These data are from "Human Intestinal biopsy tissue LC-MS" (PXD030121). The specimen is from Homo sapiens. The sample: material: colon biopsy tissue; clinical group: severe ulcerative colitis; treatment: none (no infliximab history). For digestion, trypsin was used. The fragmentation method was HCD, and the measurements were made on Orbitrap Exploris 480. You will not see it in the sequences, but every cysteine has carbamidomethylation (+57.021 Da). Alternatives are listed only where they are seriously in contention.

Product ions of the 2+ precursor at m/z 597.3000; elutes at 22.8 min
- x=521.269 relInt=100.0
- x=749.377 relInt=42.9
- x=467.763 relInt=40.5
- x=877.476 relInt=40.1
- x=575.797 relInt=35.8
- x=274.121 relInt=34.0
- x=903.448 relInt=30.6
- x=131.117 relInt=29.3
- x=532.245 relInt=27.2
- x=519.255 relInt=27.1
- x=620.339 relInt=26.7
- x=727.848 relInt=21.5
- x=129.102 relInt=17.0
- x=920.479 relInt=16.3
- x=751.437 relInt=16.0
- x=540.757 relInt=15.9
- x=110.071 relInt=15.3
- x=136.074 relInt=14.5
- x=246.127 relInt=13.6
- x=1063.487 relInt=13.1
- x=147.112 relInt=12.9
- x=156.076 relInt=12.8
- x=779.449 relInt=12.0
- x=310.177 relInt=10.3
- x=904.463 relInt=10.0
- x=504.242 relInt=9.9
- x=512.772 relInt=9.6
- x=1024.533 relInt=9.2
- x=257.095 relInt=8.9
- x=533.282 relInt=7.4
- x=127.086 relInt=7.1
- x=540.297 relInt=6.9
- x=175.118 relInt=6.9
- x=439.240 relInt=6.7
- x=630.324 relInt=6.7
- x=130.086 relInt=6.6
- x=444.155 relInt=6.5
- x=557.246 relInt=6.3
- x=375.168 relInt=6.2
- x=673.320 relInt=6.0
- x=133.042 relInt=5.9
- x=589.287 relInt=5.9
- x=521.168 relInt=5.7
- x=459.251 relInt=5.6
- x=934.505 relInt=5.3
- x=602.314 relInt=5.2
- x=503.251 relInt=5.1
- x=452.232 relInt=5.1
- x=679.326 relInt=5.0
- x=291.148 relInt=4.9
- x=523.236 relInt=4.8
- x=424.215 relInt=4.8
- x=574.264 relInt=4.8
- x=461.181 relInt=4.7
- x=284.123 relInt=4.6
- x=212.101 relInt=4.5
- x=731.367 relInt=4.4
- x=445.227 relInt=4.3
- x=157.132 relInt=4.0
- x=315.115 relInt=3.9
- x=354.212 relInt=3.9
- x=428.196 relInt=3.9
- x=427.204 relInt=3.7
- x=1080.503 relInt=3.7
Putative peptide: LCK[+43.0058]EVPNYK
Probability correct: 0.90
Modifications: carbamylation on K3
Elemental formula: C52H84N14O16S
Calculated mass: 1192.5910 Da
Precursor mass error: -4.7 ppm
Backbone bonds with an ion: 8 of 8
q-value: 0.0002
Species: Homo sapiens
Neutral mass: 1192.585 Da
Stretches of unproven order: none
Peak annotations:
- y(1)-18, 129.102
- y(1)-17, 130.086
- C(cam) immonium, 133.042
- Y immonium, 136.074
- y(1), 147.112
- int. PN, 212.101
- a(2), 246.127
- b(2), 274.121
- y(2), 310.177
- y(3), 424.215
- b(3)-17, 428.196
- b(3), 445.227
- y(7)-17(2+), 452.232
- int. CK[+43.0058]E, 461.181
- y(4)-17, 504.242
- y(4), 521.269
- y(8)-17(2+), 532.245
- y(8)(2+), 540.757
- b(4)-17, 557.246
- b(4), 574.264
- y(5), 620.339
- y(6)-18, 731.367
- y(6), 749.377
- y(7)-17, 903.448
- y(7), 920.479
- y(8)-17, 1063.487
- y(8), 1080.503